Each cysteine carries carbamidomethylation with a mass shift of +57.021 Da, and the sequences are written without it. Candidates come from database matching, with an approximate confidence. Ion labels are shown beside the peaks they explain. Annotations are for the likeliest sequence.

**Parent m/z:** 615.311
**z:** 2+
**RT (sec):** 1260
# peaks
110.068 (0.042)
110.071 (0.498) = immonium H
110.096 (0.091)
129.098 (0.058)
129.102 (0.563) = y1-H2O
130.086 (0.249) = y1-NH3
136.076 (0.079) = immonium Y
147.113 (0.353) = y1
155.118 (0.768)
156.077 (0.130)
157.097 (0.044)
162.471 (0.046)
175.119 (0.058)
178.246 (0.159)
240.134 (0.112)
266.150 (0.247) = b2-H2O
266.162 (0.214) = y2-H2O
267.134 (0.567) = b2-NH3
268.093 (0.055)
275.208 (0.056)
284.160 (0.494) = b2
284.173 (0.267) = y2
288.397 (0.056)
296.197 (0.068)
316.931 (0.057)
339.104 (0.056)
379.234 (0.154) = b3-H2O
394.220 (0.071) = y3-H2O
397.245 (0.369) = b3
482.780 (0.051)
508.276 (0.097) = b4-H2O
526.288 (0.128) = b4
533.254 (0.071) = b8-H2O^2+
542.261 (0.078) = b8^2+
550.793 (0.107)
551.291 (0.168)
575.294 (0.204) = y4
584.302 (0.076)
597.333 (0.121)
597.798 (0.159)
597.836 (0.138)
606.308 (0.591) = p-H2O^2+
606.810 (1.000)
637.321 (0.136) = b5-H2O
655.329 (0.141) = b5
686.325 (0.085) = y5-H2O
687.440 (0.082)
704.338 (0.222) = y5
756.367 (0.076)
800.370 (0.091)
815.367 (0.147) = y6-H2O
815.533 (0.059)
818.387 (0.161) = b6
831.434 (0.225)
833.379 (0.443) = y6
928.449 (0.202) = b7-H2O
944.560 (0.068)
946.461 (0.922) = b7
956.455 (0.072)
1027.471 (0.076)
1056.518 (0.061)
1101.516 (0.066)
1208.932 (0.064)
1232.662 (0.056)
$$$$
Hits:
1) [Delta:H(2)C(2)]-EKLEEYQHK, probability 90%
Modified residues: an acetaldehyde adduct on the N-terminus
Explained intensity: 62%
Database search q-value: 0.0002

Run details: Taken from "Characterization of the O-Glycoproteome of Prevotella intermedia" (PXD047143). The sample derives from Prevotella intermedia ATCC 25611 = DSM 20706. The sample: strain: ATCC 25611. Peptides were generated by digestion with trypsin. Acquisition instrument: Orbitrap Fusion Lumos.